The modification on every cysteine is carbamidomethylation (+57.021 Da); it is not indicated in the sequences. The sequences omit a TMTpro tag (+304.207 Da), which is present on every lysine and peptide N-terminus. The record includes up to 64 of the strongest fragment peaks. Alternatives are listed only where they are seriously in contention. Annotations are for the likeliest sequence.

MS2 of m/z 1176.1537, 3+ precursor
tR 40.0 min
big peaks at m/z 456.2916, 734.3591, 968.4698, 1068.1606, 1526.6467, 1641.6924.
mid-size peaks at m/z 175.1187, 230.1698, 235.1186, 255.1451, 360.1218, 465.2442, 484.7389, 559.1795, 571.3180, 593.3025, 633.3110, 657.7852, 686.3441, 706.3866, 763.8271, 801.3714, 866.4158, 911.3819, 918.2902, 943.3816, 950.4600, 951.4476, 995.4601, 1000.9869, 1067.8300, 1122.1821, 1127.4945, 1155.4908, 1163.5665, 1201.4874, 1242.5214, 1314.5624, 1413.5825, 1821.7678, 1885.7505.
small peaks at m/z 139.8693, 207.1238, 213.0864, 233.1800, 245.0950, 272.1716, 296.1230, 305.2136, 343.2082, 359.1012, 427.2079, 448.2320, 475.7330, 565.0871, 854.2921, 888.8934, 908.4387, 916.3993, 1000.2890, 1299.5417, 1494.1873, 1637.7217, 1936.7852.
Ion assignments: 175.1187 y1 +R, 448.2320 y3 +CL, 633.3110 y5 +GQ, 734.3591 y6 +T, 968.4698 y8 +PH, 484.7389 y8 2+, 1314.5624 y11 +ACD, 657.7852 y11 2+, 763.8271 y13 2+ +PD, 943.3816 y16 2+ +PM[+15.9949]D, 465.2442 b1 +C, 593.3025 b2 +Q, 706.3866 b3 +L, 866.4158 b4 +C, 995.4601 b5 +E, 1155.4908 b6 +C, 1242.5214 b7 +S, 1299.5417 b8 +G, 1413.5825 b9 +N, 1641.6924 b11 +ID, 427.2079 y7-H2O 2+, 950.4600 y8-H2O, 951.4476 y8-NH3, 475.7330 y8-H2O 2+, 1821.7678 y16-CH4SO, 911.3819 y16-CH4SO 2+, 1936.7852 y17-CH4SO, 1127.4945 a6, 207.1238 PH-CO internal, 213.0864 DP internal, 235.1186 PH internal, 245.0950 PM[+15.9949] internal, 360.1218 DPM[+15.9949] internal, 559.1795 PDACD internal, 305.2136 whole tag
Putative IDs:
  CQLCECSGNIDPM[+15.9949]DPDACDPHTGQCLR (0.99)
PTMs: oxidation on M13 | Chemical formula: C132[13C]7H221N41[15N]2O52S6 | Theoretical neutral mass: 3525.4471 Da | Mass error: -2.2 ppm | Matched intensity: 63% | Cleavages seen: 17 of 26 | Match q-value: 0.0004 | Protein match: Laminin subunit beta-2 (LAMB2, P55268) | Organism: Homo sapiens | Order not fixed by the main ion series: I10-D11, P12-D14, P15-D16, A17-D19, P20-H21, G23-Q24, C25-L26

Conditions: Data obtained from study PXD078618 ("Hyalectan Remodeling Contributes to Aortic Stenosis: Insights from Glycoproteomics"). Sampled organism(s): Homo sapiens. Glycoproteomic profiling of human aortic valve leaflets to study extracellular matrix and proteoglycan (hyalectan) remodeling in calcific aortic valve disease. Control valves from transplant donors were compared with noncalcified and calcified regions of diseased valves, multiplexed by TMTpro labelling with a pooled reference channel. Sample details: material: aortic valve leaflet; extract: guanidine HCl extract, glycopeptide enriched (HILIC-Z); multiplexed groups: control valve, noncalcified and calcified regions of diseased valve, pooled reference. Proteolysis was carried out with trypsin. Instrument: Orbitrap Ascend (fragmentation by HCD).